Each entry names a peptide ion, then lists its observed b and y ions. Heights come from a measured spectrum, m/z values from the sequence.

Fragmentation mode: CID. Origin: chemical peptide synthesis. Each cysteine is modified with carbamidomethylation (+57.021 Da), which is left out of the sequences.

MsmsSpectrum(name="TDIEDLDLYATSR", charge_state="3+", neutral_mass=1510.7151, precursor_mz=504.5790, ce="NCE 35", peak_list=[(1250.579, 1, "b(11)"), (1182.564, 1, "y(10)"), (1149.531, 1, "b(10)"), (1078.494, 11, "b(9)"), (1053.521, 1, "y(9)"), (938.494, 1, "y(8)"), (915.431, 100, "b(8)"), (825.410, 1, "y(7)"), (802.346, 97, "b(7)"), (710.383, 3, "y(6)"), (705.841, 2, "y(12)^2"), (687.320, 11, "b(6)"), (648.328, 24, "y(11)^2"), (597.299, 56, "y(5)"), (591.786, 7, "y(10)^2"), (574.235, 13, "b(5)"), (527.264, 2, "y(9)^2"), (469.751, 3, "y(8)^2"), (459.209, 15, "b(4)"), (434.236, 96, "y(4)"), (413.209, 5, "y(7)^2"), (363.199, 47, "y(3)"), (355.695, 10, "y(6)^2"), (330.166, 10, "b(3)"), (299.153, 30, "y(5)^2"), (262.151, 7, "y(2)"), (217.082, 23, "b(2)"), (182.103, 1, "y(3)^2"), (175.119, 3, "y(1)")])

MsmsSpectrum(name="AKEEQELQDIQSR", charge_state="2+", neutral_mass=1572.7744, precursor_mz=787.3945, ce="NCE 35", peak_list=[(1502.745, 1, "y(12)"), (1399.670, 4, "b(12)"), (1374.650, 54, "y(11)"), (1312.638, 13, "b(11)"), (1245.607, 43, "y(10)"), (1184.579, 23, "b(10)"), (1116.564, 55, "y(9)"), (1071.495, 67, "b(9)"), (988.506, 67, "y(8)"), (956.468, 24, "b(8)"), (859.463, 90, "y(7)"), (828.410, 22, "b(7)"), (751.876, 15, "y(12)^2"), (746.379, 82, "y(6)"), (715.326, 18, "b(6)"), (700.339, 1, "b(12)^2"), (687.828, 3, "y(11)^2"), (656.823, 1, "b(11)^2"), (623.307, 1, "y(10)^2"), (618.321, 72, "y(5)"), (586.283, 10, "b(5)"), (558.786, 1, "y(9)^2"), (536.251, 1, "b(9)^2"), (503.294, 100, "y(4)"), (494.757, 1, "y(8)^2"), (478.738, 1, "b(8)^2"), (458.225, 9, "b(4)"), (430.235, 1, "y(7)^2"), (414.709, 1, "b(7)^2"), (390.210, 31, "y(3)"), (358.167, 1, "b(6)^2"), (329.182, 11, "b(3)"), (262.151, 9, "y(2)")])

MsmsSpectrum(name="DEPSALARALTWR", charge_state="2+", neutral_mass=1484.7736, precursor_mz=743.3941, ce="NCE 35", peak_list=[(1311.669, 3, "b(12)"), (1241.711, 1, "y(11)"), (1144.659, 1, "y(10)"), (1125.590, 1, "b(11)"), (1057.626, 1, "y(9)"), (1024.542, 2, "b(10)"), (986.589, 1, "y(8)"), (911.458, 1, "b(9)"), (873.505, 1, "y(7)"), (840.421, 1, "b(8)"), (802.468, 1, "y(6)"), (685.881, 100, "y(12)^2"), (684.320, 1, "b(7)"), (656.338, 1, "b(12)^2"), (646.367, 3, "y(5)"), (621.359, 70, "y(11)^2"), (613.283, 7, "b(6)"), (575.330, 1, "y(4)"), (572.833, 1, "y(10)^2"), (500.199, 1, "b(5)"), (493.798, 1, "y(8)^2"), (462.246, 1, "y(3)"), (456.233, 1, "b(9)^2"), (437.256, 1, "y(7)^2"), (429.162, 1, "b(4)"), (401.738, 1, "y(6)^2"), (361.198, 1, "y(2)"), (342.130, 1, "b(3)"), (245.077, 1, "b(2)")])

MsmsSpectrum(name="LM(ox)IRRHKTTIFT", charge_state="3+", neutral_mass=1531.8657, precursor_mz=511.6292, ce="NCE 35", peak_list=[(1003.568, 1, "y(8)"), (951.567, 1, "b(7)"), (847.467, 1, "y(7)"), (823.472, 16, "b(6)"), (710.408, 10, "y(6)"), (710.398, 10, "y(11)^2"), (707.411, 97, "b(11)^2"), (686.413, 1, "b(5)"), (633.877, 38, "b(10)^2"), (582.313, 6, "y(5)"), (580.338, 1, "y(9)^2"), (577.335, 4, "b(9)^2"), (530.312, 2, "b(4)"), (502.288, 100, "y(8)^2"), (481.266, 9, "y(4)"), (476.287, 18, "b(7)^2"), (424.237, 7, "y(7)^2"), (412.240, 18, "b(6)^2"), (380.218, 3, "y(3)"), (374.211, 1, "b(3)"), (355.708, 14, "y(6)^2"), (343.710, 3, "b(5)^2"), (267.134, 10, "y(2)"), (261.127, 1, "b(2)")])

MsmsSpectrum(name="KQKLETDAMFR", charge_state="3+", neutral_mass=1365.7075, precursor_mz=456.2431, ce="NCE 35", peak_list=[(1045.535, 1, "b(9)"), (982.466, 8, "y(8)"), (914.494, 1, "b(8)"), (869.382, 6, "y(7)"), (843.457, 1, "b(7)"), (740.340, 35, "y(6)"), (728.430, 4, "b(6)"), (639.292, 50, "y(5)"), (627.382, 20, "b(5)"), (619.814, 70, "y(10)^2"), (596.805, 3, "b(10)^2"), (555.784, 18, "y(9)^2"), (524.265, 100, "y(4)"), (523.271, 4, "b(9)^2"), (498.340, 5, "b(4)"), (491.737, 1, "y(8)^2"), (457.751, 1, "b(8)^2"), (453.228, 6, "y(3)"), (435.195, 8, "y(7)^2"), (422.232, 33, "b(7)^2"), (385.256, 6, "b(3)"), (370.673, 14, "y(6)^2"), (364.719, 7, "b(6)^2"), (322.187, 32, "y(2)"), (320.150, 2, "y(5)^2"), (314.195, 6, "b(5)^2"), (262.636, 3, "y(4)^2"), (257.161, 7, "b(2)"), (249.674, 1, "b(4)^2"), (227.118, 6, "y(3)^2"), (193.132, 1, "b(3)^2"), (175.119, 15, "y(1)"), (129.084, 3, "b(2)^2")])

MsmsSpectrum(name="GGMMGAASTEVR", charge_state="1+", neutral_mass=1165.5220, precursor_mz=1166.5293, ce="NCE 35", peak_list=[(1052.486, 74, "y(10)"), (992.418, 100, "b(11)"), (921.446, 42, "y(9)"), (790.405, 94, "y(8)"), (764.307, 28, "b(9)"), (733.384, 47, "y(7)"), (662.347, 42, "y(6)"), (591.310, 49, "y(5)"), (576.227, 15, "b(7)"), (504.278, 28, "y(4)"), (403.230, 8, "y(3)")])

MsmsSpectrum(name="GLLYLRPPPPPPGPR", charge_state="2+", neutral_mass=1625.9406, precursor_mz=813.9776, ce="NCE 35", peak_list=[(1569.926, 1, "y(14)"), (1452.836, 4, "b(14)"), (1355.783, 2, "b(13)"), (1343.758, 1, "y(12)"), (1298.762, 1, "b(12)"), (1201.709, 4, "b(11)"), (1180.695, 1, "y(11)"), (1104.656, 8, "b(10)"), (1067.611, 1, "y(10)"), (1007.604, 8, "b(9)"), (911.510, 100, "y(9)"), (910.551, 5, "b(8)"), (785.467, 77, "y(14)^2"), (717.404, 24, "y(7)"), (716.445, 46, "b(6)"), (678.395, 5, "b(13)^2"), (672.383, 12, "y(12)^2"), (620.352, 8, "y(6)"), (601.358, 4, "b(11)^2"), (560.344, 16, "b(5)"), (552.832, 2, "b(10)^2"), (534.309, 5, "y(10)^2"), (523.299, 3, "y(5)"), (504.305, 6, "b(9)^2"), (456.259, 7, "y(9)^2"), (455.779, 6, "b(8)^2"), (447.260, 4, "b(4)"), (426.246, 5, "y(4)"), (407.253, 5, "b(7)^2"), (359.206, 6, "y(7)^2"), (329.193, 2, "y(3)"), (284.197, 4, "b(3)"), (272.172, 1, "y(2)")])

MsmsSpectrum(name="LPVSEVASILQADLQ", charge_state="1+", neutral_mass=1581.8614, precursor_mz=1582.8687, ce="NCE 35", peak_list=[(1469.785, 10, "y(14)"), (1436.800, 62, "b(14)"), (1372.732, 2, "y(13)"), (1323.715, 100, "b(13)"), (1273.663, 2, "y(12)"), (1208.688, 31, "b(12)"), (1186.631, 1, "y(11)"), (1137.651, 35, "b(11)"), (1057.589, 1, "y(10)"), (1009.593, 15, "b(10)"), (958.520, 4, "y(9)"), (896.509, 37, "b(9)"), (887.483, 2, "y(8)"), (800.451, 1, "y(7)"), (783.425, 9, "b(8)"), (696.393, 12, "b(7)"), (687.367, 4, "y(6)"), (625.356, 7, "b(6)"), (574.283, 2, "y(5)")])

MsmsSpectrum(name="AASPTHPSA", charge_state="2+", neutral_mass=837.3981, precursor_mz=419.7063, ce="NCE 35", peak_list=[(767.368, 1, "y(8)"), (749.358, 1, "b(8)"), (696.331, 10, "y(7)"), (662.326, 1, "b(7)"), (609.299, 8, "y(6)"), (565.273, 1, "b(6)"), (512.246, 1, "y(5)"), (411.199, 100, "y(4)"), (384.188, 1, "y(8)^2"), (348.669, 13, "y(7)^2"), (331.666, 1, "b(7)^2"), (327.166, 1, "b(4)"), (305.153, 1, "y(6)^2"), (274.140, 1, "y(3)"), (230.114, 4, "b(3)"), (177.087, 1, "y(2)"), (143.081, 2, "b(2)")])

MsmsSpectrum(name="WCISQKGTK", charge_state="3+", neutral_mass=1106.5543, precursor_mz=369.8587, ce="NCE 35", peak_list=[(860.408, 1, "b(7)"), (803.387, 1, "b(6)"), (761.452, 1, "y(7)"), (675.292, 1, "b(5)"), (648.367, 5, "y(6)"), (561.336, 2, "y(5)"), (547.233, 1, "b(4)"), (481.232, 5, "b(8)^2"), (461.245, 100, "y(8)^2"), (460.201, 2, "b(3)"), (433.277, 3, "y(4)"), (402.197, 1, "b(6)^2"), (381.229, 35, "y(7)^2"), (347.117, 7, "b(2)"), (324.687, 15, "y(6)^2"), (305.182, 9, "y(3)"), (281.171, 1, "y(5)^2"), (248.160, 1, "y(2)"), (217.142, 2, "y(4)^2"), (153.095, 1, "y(3)^2"), (147.113, 2, "y(1)")])

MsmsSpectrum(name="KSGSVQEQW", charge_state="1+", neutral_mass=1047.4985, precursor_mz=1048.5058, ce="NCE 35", peak_list=[(920.411, 28, "y(8)"), (844.416, 100, "b(8)"), (833.379, 6, "y(7)"), (776.357, 2, "y(6)"), (716.357, 79, "b(7)"), (689.325, 3, "y(5)"), (590.257, 9, "y(4)"), (587.315, 28, "b(6)"), (462.198, 6, "y(3)"), (459.256, 18, "b(5)"), (360.188, 1, "b(4)"), (333.156, 4, "y(2)")])

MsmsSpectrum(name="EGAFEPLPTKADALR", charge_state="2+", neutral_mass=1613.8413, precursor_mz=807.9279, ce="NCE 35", peak_list=[(1485.806, 1, "y(14)"), (1440.737, 2, "b(14)"), (1428.785, 1, "y(13)"), (1357.747, 1, "y(12)"), (1327.653, 1, "b(13)"), (1256.616, 11, "b(12)"), (1210.679, 7, "y(11)"), (1141.589, 1, "b(11)"), (1081.636, 100, "y(10)"), (1070.552, 1, "b(10)"), (984.584, 5, "y(9)"), (942.457, 1, "b(9)"), (871.500, 45, "y(8)"), (841.409, 1, "b(8)"), (774.447, 2, "y(7)"), (744.356, 8, "b(7)"), (743.407, 11, "y(14)^2"), (720.872, 1, "b(14)^2"), (714.896, 6, "y(13)^2"), (679.377, 6, "y(12)^2"), (673.399, 3, "y(6)"), (664.330, 1, "b(13)^2"), (631.272, 1, "b(6)"), (605.843, 2, "y(11)^2"), (571.298, 1, "b(11)^2"), (545.304, 5, "y(5)"), (541.322, 15, "y(10)^2"), (534.219, 4, "b(5)"), (492.795, 1, "y(9)^2"), (474.267, 2, "y(4)"), (436.253, 5, "y(8)^2"), (405.177, 1, "b(4)"), (359.240, 19, "y(3)"), (288.203, 1, "y(2)"), (258.108, 1, "b(3)")])

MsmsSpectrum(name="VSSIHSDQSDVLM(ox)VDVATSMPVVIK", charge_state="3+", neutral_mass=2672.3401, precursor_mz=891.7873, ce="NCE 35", peak_list=[(1987.928, 1, "b(19)"), (1728.811, 1, "b(16)"), (1629.742, 3, "b(15)"), (1617.895, 2, "y(15)"), (1518.827, 1, "y(14)"), (1514.716, 2, "b(14)"), (1415.647, 3, "b(13)"), (1405.743, 2, "y(13)"), (1287.643, 2, "y(24)^2"), (1268.612, 8, "b(12)"), (1264.125, 31, "b(24)^2"), (1258.708, 8, "y(12)"), (1244.127, 1, "y(23)^2"), (1207.583, 35, "b(23)^2"), (1200.611, 3, "y(22)^2"), (1159.639, 26, "y(11)"), (1158.048, 29, "b(22)^2"), (1155.528, 14, "b(11)"), (1108.514, 4, "b(21)^2"), (1075.540, 10, "y(20)^2"), (1059.988, 46, "b(20)^2"), (1056.459, 8, "b(10)"), (1044.612, 17, "y(10)"), (994.467, 37, "b(19)^2"), (974.510, 11, "y(18)^2"), (950.951, 24, "b(18)^2"), (945.544, 64, "y(9)"), (941.432, 8, "b(9)"), (910.481, 11, "y(17)^2"), (900.428, 10, "b(17)^2"), (874.507, 100, "y(8)"), (866.965, 12, "y(16)^2"), (864.909, 77, "b(16)^2"), (854.400, 9, "b(8)"), (815.375, 66, "b(15)^2"), (809.451, 11, "y(15)^2"), (773.459, 54, "y(7)"), (759.917, 9, "y(14)^2"), (757.861, 26, "b(14)^2"), (726.342, 8, "b(7)"), (708.327, 25, "b(13)^2"), (703.375, 8, "y(13)^2"), (686.427, 56, "y(6)"), (634.810, 6, "b(12)^2"), (611.315, 3, "b(6)"), (580.323, 2, "y(11)^2"), (578.267, 5, "b(11)^2"), (555.386, 43, "y(5)"), (524.283, 2, "b(5)"), (522.810, 1, "y(10)^2"), (473.276, 2, "y(9)^2"), (471.220, 2, "b(9)^2"), (458.334, 4, "y(4)"), (387.233, 2, "y(7)^2"), (387.224, 2, "b(4)"), (363.674, 1, "b(7)^2"), (359.265, 5, "y(3)"), (343.717, 1, "y(6)^2"), (306.161, 1, "b(6)^2"), (278.197, 1, "y(5)^2"), (260.197, 7, "y(2)")])

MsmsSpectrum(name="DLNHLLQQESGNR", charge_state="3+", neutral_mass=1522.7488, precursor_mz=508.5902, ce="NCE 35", peak_list=[(1091.548, 1, "b(9)"), (962.505, 5, "b(8)"), (931.459, 1, "y(8)"), (834.447, 25, "b(7)"), (818.375, 3, "y(7)"), (706.388, 51, "b(6)"), (690.317, 43, "y(6)"), (675.326, 1, "b(12)^2"), (648.326, 15, "y(11)^2"), (618.304, 1, "b(11)^2"), (593.304, 8, "b(5)"), (591.305, 1, "y(10)^2"), (589.794, 52, "b(10)^2"), (562.258, 49, "y(5)"), (546.278, 72, "b(9)^2"), (522.775, 1, "y(9)^2"), (481.756, 45, "b(8)^2"), (466.233, 4, "y(8)^2"), (433.215, 100, "y(4)"), (417.727, 67, "b(7)^2"), (409.691, 45, "y(7)^2"), (353.698, 8, "b(6)^2"), (346.183, 63, "y(3)"), (343.161, 1, "b(3)"), (297.156, 1, "b(5)^2"), (289.162, 2, "y(2)"), (281.633, 2, "y(5)^2"), (229.118, 5, "b(2)"), (217.111, 1, "y(4)^2"), (175.119, 1, "y(1)")])